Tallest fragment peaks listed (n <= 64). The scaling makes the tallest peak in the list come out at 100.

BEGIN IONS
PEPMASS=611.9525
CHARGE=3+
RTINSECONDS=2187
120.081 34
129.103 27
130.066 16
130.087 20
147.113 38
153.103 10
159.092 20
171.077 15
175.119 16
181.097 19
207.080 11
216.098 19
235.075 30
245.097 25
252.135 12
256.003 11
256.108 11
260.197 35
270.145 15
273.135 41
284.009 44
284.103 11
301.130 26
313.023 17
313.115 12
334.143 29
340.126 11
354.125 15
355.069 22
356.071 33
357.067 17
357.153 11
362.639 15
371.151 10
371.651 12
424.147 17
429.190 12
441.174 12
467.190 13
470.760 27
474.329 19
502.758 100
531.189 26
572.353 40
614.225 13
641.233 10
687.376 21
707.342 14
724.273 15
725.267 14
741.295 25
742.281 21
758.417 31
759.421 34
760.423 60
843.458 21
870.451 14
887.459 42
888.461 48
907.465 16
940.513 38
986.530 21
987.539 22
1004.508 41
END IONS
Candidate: NWQDNTAPM(+15.99)GNDTILK
Probability correct: 0.99
Molecular formula: C77H120N22O28S; Precursor error: -0.3 ppm; Bonds covered: 8 of 15; Neutral mass: 1832.836 Da
Fragment assignments: 129.103 -> y1-H2O, 130.087 -> y1-NH3, 147.113 -> y1, 159.092 -> Imm-W, 252.135 -> internal TAP-H2O, 260.197 -> y2, 270.145 -> internal TAP, 273.135 -> a2, 284.103 -> b2-NH3, 301.130 -> b2, 429.190 -> b3, 470.760 -> y9-CH4SO++, 474.329 -> y4, 502.758 -> y9++, 531.189 -> internal PM(+15.99)GND, 641.233 -> b5-NH3, 741.295 -> b6-H2O, 742.281 -> b6-NH3, 760.423 -> y7, 843.458 -> y8-CH4SO, 907.465 -> y8, 940.513 -> y9-CH4SO, 1004.508 -> y9

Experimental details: Species: Homo sapiens. The digest was prepared with trypsin. Note that fragmentation was by HCD.